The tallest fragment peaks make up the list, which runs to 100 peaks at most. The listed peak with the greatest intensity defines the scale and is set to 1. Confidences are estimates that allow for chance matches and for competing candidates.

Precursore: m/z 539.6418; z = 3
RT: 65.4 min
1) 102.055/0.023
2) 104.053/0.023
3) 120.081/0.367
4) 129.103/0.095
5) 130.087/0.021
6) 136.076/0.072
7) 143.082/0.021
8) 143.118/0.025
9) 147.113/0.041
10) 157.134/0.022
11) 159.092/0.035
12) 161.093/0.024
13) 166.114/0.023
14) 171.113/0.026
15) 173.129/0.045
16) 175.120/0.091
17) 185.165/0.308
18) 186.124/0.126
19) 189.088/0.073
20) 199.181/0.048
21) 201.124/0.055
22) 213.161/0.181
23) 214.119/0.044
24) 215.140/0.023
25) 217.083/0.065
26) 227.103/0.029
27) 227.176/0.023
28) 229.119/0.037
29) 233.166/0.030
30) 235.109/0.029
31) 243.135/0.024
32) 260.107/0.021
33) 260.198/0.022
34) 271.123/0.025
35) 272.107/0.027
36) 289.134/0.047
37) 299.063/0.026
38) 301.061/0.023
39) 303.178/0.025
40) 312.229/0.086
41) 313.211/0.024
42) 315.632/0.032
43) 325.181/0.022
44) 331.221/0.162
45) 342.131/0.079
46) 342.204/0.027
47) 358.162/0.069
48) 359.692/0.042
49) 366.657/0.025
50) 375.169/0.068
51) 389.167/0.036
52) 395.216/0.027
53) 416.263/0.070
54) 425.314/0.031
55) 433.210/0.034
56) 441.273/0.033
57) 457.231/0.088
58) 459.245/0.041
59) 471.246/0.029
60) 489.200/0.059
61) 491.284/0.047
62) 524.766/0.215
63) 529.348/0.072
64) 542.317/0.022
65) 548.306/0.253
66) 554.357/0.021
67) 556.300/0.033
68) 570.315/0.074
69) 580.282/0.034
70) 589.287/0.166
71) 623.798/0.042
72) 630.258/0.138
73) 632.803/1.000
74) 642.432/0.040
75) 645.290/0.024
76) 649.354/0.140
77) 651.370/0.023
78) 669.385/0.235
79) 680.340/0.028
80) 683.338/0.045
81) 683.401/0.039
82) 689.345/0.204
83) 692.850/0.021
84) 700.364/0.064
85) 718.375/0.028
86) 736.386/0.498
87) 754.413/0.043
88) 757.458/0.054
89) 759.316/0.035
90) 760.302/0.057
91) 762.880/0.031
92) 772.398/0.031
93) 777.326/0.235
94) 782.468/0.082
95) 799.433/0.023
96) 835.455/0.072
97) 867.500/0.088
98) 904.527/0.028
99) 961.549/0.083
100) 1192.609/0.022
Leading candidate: IVVIEDLVSTGGSSLK (likely, 65%); else VVIIEDLVSTGGSSLK (unlikely, 30%)
The fragments do not clearly separate these candidates.
Ion assignments (best match): 102.055 -> imm E; 129.103 -> y1-H2O; 130.087 -> y1-NH3; 147.113 -> y1; 185.165 -> a2; 213.161 -> b2; 260.198 -> y2; 312.229 -> b3; 325.181 -> y7^2; 342.204 -> int(VIE); 358.162 -> int(IED); 359.692 -> y8-H2O^2; 425.314 -> b4; 441.273 -> int(VVIE); 457.231 -> int(VIED); 471.246 -> int(IEDL); 491.284 -> y5; 548.306 -> y6; 554.357 -> b5; 649.354 -> y7; 651.370 -> b6-H2O; 669.385 -> b6; 718.375 -> y8-H2O; 736.386 -> y8; 782.468 -> b7; 835.455 -> y9; 1192.609 -> y12

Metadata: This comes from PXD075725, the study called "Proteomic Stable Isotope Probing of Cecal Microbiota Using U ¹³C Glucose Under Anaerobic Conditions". Sample conditions: organism: mouse cecal microbiota; treatment: 100% U-13C glucose labelling; medium: deoxygenated M9 medium with 0.3 g/L sodium thioglycolate; setting: anaerobic incubation. Proteins were subjected to digestion with trypsin. MS/MS on Orbitrap Fusion Lumos, fragmentation by HCD.